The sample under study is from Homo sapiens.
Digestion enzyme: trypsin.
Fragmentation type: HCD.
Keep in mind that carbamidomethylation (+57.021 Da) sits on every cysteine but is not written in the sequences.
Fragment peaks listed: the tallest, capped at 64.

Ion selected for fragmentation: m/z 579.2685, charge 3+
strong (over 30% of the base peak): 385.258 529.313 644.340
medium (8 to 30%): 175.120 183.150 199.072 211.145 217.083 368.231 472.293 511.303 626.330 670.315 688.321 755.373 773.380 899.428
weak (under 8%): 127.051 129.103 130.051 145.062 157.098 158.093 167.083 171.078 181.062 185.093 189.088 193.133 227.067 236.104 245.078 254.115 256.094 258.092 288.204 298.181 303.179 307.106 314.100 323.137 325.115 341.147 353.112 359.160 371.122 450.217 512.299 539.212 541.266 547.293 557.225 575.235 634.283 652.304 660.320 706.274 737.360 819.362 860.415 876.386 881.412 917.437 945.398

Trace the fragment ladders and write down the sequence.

The 3+ precursor at m/z 579.2685 corresponds to a neutral mass of 1734.784 Da.

y ladder from the C-terminus, baseline water + proton = 19.018:
y1 175.120: +156.102 = R
y2 288.204: +113.084 = L/I
y3 385.258: +97.054 = P
y4 472.293: +87.035 = S
y5 529.313: +57.020 = G
y6 644.340: +115.027 = D
y7 773.380: +129.040 = a gap consistent with E
y8 860.415: +87.035 = S
y9 917.437: +57.022 = G
Spacing between the final y ion and MH+: 818.35 = a stretch of undetermined residues

Beginning at a proton (1.007), read the b ions from the N-terminus:
b2 211.145: +210.138 = a gap that fits L/I + P (order open)
b3 298.181: +87.036 = S
b 688.321: +390.140 = a stretch of undetermined residues
b 819.362: +131.041 = M
b 876.386: +57.024 = G

Sequence with mass gaps: [gap 210.138]S[gap 390.140]MGS[gap 129.040]DGSPLR. Read L as L or I.

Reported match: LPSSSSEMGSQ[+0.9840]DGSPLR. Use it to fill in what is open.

The gap of 210.138 is LP, calculated 210.137.
The gap of 390.140 is SSSE, calculated 390.139.
The gap of 129.040 is Q[+0.9840], calculated 129.043.
Total: 1734.773 Da calculated, 1734.784 Da from the precursor.

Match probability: 0.99
Identified fragments: 127.051 [internal GS-H2O] | 145.062 [internal GS] | 157.098 [internal PS-CO] | 158.093 [y1-NH3] | 167.083 [internal PS-H2O] | 175.120 [y1] | 183.150 [a2] | 185.093 [internal PS] | 189.088 [internal SE-CO] | 193.133 [y3^2] | 199.072 [internal SE-H2O] | 211.145 [b2] | 217.083 [internal SE] | 245.078 [internal Q[+0.9840]D] | 288.204 [y2] | 298.181 [b3] | 359.160 [internal PSSS] | 368.231 [y3-NH3] | 385.258 [y3] | 450.217 [y9-H2O^2] | 472.293 [y4] | 511.303 [y5-H2O] | 529.313 [y5] | 541.266 [b6-H2O] | 575.235 [internal PSSSSE] | 626.330 [y6-H2O] | 644.340 [y6] | 660.320 [a7] | 670.315 [b7-H2O] | 688.321 [b7] | 755.373 [y7-H2O] | 773.380 [y7] | 819.362 [b8] | 860.415 [y8] | 876.386 [b9] | 899.428 [y9-H2O] | 917.437 [y9] | 945.398 [b10-H2O]